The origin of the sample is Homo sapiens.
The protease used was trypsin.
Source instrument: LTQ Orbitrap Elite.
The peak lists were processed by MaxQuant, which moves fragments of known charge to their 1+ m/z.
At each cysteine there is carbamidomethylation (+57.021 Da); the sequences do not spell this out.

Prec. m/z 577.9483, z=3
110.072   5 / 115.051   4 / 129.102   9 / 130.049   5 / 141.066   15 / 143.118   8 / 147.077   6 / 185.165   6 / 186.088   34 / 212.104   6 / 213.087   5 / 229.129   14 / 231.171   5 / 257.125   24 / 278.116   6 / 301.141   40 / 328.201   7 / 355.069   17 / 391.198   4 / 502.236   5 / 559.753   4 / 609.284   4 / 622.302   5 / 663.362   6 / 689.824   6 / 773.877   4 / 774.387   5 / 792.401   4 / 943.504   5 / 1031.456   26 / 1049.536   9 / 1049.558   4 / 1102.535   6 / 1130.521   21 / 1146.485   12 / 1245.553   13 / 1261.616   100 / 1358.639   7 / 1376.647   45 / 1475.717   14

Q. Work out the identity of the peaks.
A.
110.072  imm H
115.051  b2
186.088  b3
213.087  int. DP
229.129  a4
231.171  y2
257.125  b4
622.302  y12-H2O++
663.362  y6
773.877  y15++
774.387  y7-H2O
792.401  y7
1049.536  y10
1261.616  y12
1358.639  y13-H2O
1376.647  y13
1475.717  y14

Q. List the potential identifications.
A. GGAAVDPDSGLEHSAHVL
Conf.: 99%

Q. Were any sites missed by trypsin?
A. No, none.

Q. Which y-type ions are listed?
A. y2, y6, y7, y10, y12, y13, y14 and y15.

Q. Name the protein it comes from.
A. Poly [ADP-ribose] polymerase 1 (PARP1, P09874), residues 529 to 546.